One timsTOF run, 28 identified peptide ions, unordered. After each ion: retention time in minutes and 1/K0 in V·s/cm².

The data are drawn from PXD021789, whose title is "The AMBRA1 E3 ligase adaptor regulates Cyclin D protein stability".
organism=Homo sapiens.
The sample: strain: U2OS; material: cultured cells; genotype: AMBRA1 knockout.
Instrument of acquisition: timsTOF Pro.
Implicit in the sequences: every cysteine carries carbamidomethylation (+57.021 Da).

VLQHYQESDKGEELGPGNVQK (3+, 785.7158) RT 10.5 min; 1/K0 = 0.942
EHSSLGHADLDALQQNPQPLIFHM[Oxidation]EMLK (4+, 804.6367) RT 24.1 min; 1/K0 = 1.032
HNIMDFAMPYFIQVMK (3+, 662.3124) RT 37.1 min; 1/K0 = 0.955
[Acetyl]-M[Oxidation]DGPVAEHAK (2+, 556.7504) RT 4.6 min; 1/K0 = 0.880
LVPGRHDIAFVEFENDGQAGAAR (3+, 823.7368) RT 20.0 min; 1/K0 = 0.981
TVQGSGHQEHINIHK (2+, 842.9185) RT 3.6 min; 1/K0 = 1.125
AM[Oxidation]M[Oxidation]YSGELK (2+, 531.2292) RT 6.2 min; 1/K0 = 0.862
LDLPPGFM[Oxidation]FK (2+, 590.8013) RT 25.5 min; 1/K0 = 0.907
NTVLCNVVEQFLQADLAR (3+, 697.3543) RT 40.2 min; 1/K0 = 0.943
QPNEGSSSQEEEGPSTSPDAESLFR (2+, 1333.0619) RT 18.4 min; 1/K0 = 1.270
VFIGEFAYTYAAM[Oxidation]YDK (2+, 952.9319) RT 29.1 min; 1/K0 = 1.205
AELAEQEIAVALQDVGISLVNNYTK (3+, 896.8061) RT 42.7 min; 1/K0 = 1.123
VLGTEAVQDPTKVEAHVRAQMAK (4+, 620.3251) RT 19.6 min; 1/K0 = 0.948
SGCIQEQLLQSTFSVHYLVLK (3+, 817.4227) RT 31.8 min; 1/K0 = 1.043
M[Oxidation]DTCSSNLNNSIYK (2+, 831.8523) RT 11.0 min; 1/K0 = 1.052
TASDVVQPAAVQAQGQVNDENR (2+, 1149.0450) RT 13.8 min; 1/K0 = 1.224
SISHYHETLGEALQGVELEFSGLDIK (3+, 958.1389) RT 33.1 min; 1/K0 = 1.044
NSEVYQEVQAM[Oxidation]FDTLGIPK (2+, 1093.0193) RT 29.4 min; 1/K0 = 1.230
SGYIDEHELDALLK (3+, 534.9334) RT 24.8 min; 1/K0 = 0.860
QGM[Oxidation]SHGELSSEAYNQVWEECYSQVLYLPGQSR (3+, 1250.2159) RT 28.0 min; 1/K0 = 1.113
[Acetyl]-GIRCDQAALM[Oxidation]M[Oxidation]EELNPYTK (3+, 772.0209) RT 30.2 min; 1/K0 = 0.948
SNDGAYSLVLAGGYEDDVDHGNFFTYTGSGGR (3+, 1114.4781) RT 28.5 min; 1/K0 = 1.094
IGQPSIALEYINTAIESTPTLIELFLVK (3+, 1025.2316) RT 47.1 min; 1/K0 = 1.227
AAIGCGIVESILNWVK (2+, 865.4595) RT 40.7 min; 1/K0 = 1.126
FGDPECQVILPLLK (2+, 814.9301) RT 30.0 min; 1/K0 = 1.067
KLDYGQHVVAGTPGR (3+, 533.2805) RT 9.9 min; 1/K0 = 0.881
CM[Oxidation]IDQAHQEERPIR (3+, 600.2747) RT 6.6 min; 1/K0 = 0.862
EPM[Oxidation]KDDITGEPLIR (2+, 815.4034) RT 14.8 min; 1/K0 = 1.051